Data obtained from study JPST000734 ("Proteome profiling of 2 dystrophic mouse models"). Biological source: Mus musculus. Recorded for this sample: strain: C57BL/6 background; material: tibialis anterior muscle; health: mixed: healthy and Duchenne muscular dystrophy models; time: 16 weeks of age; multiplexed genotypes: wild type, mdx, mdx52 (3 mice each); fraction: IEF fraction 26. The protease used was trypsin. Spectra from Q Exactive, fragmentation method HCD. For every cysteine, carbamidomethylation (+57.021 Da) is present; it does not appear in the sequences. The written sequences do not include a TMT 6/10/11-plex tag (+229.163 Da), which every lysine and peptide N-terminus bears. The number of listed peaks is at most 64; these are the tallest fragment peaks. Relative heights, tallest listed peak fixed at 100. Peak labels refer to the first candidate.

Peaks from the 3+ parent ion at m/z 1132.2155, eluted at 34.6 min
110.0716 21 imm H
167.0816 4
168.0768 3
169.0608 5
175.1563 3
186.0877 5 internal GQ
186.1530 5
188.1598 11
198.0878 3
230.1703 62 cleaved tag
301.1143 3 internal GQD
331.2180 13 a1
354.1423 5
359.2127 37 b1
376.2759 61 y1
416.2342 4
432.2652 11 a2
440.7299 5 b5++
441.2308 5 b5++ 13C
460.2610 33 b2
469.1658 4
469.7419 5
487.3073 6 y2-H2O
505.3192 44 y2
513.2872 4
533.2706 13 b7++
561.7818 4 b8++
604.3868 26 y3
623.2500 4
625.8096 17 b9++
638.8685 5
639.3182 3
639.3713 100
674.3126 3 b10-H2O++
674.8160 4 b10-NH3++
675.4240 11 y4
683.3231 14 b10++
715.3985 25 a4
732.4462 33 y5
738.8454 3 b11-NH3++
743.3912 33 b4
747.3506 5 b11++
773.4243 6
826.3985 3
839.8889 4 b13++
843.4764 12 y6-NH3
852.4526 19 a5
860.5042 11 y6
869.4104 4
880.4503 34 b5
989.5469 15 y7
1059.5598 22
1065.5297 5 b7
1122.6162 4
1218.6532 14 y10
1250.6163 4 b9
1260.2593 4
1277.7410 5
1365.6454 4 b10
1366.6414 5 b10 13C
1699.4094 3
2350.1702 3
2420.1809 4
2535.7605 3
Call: ETPWHGQGQDQGQGPSQESAAEQGAVEK (very strong, 99%)
Modifications: only the fixed ones | Molecular formula: C137[13C]8H222N40[15N]2O52 | Calculated mass: 3393.6227 Da | Matched intensity: 73% | Residues whose order the peaks leave open: P3-W4, G6-Q7, G12-Q13, G14-E18, S19-A21